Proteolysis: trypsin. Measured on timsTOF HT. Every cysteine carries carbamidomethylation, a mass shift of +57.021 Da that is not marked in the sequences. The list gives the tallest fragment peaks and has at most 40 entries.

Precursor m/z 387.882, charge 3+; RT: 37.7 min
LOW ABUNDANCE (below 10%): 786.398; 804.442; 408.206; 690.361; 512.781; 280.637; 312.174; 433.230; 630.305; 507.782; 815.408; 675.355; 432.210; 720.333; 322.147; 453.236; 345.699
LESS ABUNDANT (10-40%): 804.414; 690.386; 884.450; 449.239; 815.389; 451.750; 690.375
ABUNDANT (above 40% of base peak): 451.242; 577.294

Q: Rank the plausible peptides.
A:
- FLPNLQHHR [high]

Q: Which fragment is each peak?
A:
ion	m/z
y4-NH3++	280.637
y2+	312.174
y5++	345.699
y3-NH3+	432.210
y3+	449.239
y7++	451.242
y8++	507.782
y4+	577.294
y5+	690.375
y6+	804.414
y7-NH3+	884.450

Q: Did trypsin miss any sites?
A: None were missed.

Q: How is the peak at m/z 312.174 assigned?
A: m/z 312.174 corresponds to y2+, i.e. the last 2 residues (HR), charge 1+.